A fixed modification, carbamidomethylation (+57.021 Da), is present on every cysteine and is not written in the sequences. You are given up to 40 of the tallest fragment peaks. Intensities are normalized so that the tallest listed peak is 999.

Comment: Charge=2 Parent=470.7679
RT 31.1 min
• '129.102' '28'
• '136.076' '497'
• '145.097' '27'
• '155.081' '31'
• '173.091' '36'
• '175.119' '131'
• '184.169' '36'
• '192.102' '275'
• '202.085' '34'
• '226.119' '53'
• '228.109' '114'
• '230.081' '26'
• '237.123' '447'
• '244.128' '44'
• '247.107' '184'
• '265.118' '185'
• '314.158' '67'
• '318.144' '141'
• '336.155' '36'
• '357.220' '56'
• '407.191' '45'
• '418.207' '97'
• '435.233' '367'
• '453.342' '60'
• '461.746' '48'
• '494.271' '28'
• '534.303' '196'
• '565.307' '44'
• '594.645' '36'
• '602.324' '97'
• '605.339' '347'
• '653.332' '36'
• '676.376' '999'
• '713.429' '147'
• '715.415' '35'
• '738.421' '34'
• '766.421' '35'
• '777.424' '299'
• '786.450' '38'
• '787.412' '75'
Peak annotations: none made
Ranked matches: no reliable match
Measured neutral mass: 939.521 Da

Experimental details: Material from Homo sapiens was analysed. Digested with trypsin. The spectra come from Orbitrap Fusion Lumos, and fragmentation was by HCD.